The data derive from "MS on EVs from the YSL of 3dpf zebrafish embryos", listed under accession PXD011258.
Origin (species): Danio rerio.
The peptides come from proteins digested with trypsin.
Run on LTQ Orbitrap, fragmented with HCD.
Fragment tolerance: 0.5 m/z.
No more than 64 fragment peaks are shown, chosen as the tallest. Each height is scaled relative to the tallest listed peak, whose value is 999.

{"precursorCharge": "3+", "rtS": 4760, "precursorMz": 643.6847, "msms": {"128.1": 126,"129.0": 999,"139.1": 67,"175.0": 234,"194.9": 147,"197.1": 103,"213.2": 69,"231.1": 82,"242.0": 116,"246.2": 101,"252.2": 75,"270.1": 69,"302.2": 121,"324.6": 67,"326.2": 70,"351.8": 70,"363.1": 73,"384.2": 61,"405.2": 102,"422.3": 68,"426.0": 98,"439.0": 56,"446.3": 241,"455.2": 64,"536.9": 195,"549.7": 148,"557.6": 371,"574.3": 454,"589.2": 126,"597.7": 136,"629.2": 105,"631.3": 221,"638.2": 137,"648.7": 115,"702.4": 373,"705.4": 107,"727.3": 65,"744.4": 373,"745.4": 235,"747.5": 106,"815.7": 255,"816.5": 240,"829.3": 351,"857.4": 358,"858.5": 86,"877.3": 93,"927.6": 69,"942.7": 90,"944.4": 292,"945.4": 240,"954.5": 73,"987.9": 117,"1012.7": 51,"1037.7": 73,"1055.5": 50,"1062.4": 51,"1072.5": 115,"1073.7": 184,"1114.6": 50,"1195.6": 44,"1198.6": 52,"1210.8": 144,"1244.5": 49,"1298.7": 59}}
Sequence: TERDELLKELQQSIAR
Certainty: 99%
Alternative assignments: none in contention
PTMs: none; Formula: C81H141N25O29; Calculated mass: 1928.0327 Da; Mass error: -0.2 ppm; Matched intensity: 43%; Source protein: Programmed cell death 6-interacting protein (pdcd6ip, A0A8M2B6D5); Protein positions: 702-717; Precursor neutral mass: 1928.032 Da; Residues whose order the peaks leave open: T1-E2, R3-E5, S13-I14
Explained peaks: 175.0 is y1+; 246.2 is y2+; 446.3 is y4+; 574.3 is y5+; 702.4 is y6+; 351.8 is y6++; 944.4 is y8+; 1072.5 is y9+; 536.9 is y9++; 1298.7 is y11+; 231.1 is b2+; 631.3 is b5+; 744.4 is b6+; 857.4 is b7+; 1114.6 is b9+; 557.6 is b9++; 1055.5 is y9-NH3+; 705.4 is y12-H2O++; 213.2 is b2-H2O+; 727.3 is b6-NH3+; 745.4 is b6+ M+1; 858.5 is b7+ M+1